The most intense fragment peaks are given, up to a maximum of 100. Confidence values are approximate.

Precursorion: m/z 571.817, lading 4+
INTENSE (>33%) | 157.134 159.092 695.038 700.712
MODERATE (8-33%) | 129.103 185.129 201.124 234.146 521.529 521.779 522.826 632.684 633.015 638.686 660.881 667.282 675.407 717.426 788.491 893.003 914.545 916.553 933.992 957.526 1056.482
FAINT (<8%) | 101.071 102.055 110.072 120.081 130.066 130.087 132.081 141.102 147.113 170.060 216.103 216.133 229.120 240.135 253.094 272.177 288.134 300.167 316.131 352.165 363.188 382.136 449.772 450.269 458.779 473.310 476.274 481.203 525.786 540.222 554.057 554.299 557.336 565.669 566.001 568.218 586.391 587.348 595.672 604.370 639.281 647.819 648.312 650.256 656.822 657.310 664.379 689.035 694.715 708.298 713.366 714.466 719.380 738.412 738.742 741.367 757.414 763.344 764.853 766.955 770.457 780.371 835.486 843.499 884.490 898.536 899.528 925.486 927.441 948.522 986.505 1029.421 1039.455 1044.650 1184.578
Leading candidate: ALWEDHVLFEKQLAKLESK
Match confidence: near certain, 99%
Elemental formula: C106H166N26O30
Backbone bonds with an ion: 18 of 18
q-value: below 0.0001
Protein match: DUF465 domain-containing protein (DVU_1375, Q72CA8)
Observed mass: 2283.239 Da
Fragment matches: 157.134 (a2); 700.712 (y17(3+)); 159.092 (immonium W); 129.103 (y1-H2O); 185.129 (b2); 234.146 (y2); 788.491 (y7); 675.407 (y6); 717.426 (y12(2+)); 893.003 (y15(2+)); 638.686 (y16(3+)); 916.553 (y8); 957.526 (y16(2+)); 522.826 (y9(2+)); 660.881 (y11(2+)); 835.486 (y14(2+)); 766.955 (y13(2+)); 604.370 (y5); 476.274 (y4); 738.742 (y18(3+) isotope); 147.113 (y1); 595.672 (y15(3+)); 568.218 (internal-WEDH); 120.081 (immonium F); 450.269 (y8-NH3(2+)); 899.528 (y8-NH3); 458.779 (y8(2+)); 316.131 (internal-WE); 130.087 (y1-NH3); 253.094 (internal-DH); 382.136 (internal-EDH); 738.412 (y18(3+)); 363.188 (y3); 101.071 (immonium Q); 525.786 (y17(4+)); 288.134 (internal-WE-CO); 449.772 (y8-H2O(2+)); 587.348 (y10(2+)); 216.133 (y2-H2O); 352.165 (internal-DHV); 898.536 (y8-H2O); 1044.650 (y9); 110.072 (immonium H); 481.203 (internal-EDHV); 948.522 (y16-H2O(2+)); 884.490 (y15-NH3(2+)); 554.057 (y18(4+)); 102.055 (immonium E)

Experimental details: Organisms in this study: Nitratidesulfovibrio vulgaris str. Hildenborough and Methanococcus maripaludis S2. For digestion, trypsin was used. Fragmentation was carried out by HCD, with Orbitrap Exploris 480 as the instrument.